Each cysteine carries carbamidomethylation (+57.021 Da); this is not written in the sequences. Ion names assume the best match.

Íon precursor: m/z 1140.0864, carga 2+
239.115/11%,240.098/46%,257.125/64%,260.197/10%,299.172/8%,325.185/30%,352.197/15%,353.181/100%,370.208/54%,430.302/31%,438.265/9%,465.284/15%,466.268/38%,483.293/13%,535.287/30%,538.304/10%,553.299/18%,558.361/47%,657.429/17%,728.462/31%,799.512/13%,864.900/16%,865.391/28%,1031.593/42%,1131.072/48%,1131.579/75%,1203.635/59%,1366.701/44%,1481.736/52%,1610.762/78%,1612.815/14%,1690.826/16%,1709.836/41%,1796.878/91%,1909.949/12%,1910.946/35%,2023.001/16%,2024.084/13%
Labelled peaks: 260.197 = y2 | 430.302 = y4 | 558.361 = y5 | 657.429 = y6 | 728.462 = y7 | 799.512 = y8 | 1031.593 = y10 | 1203.635 = y12 | 1366.701 = y13 | 1481.736 = y14 | 1610.762 = y15 | 1709.836 = y16 | 1796.878 = y17 | 1909.949 = y18 | 257.125 = b2 | 370.208 = b3 | 483.293 = b4 | 239.115 = b2-H2O | 240.098 = b2-NH3 | 352.197 = b3-H2O | 353.181 = b3-NH3 | 465.284 = b4-H2O | 466.268 = b4-NH3 | 553.299 = b5-NH3 | 1131.072 = precursor-H2O²⁺ | 1131.579 = precursor-NH3²⁺ | 299.172 = int(AVQ)
Top candidate: QQLLSVEDYGDTMAAVQGLLK
Probability: 99%
Not ruled out: none
Mods: none | Share of listed intensity explained: 83% | Order taken from the database: G10-D11, T12-M13, G18-L19, L20-K21

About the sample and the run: Organism of origin: Nezara viridula. Salivary glands from four mature females dissected, crushed and sonicated in extraction buffer; reduced, alkylated, cleaned up with a 2D Clean-Up Kit, digested in solution with trypsin; LC-MS/MS on Q Exactive Plus, positive ion mode. Experimental condition: material: salivary glands; sex and stage: mature female; extract: soluble protein extract, trypsin digest. Proteins were proteolysed with trypsin. Instrument | Q Exactive Plus.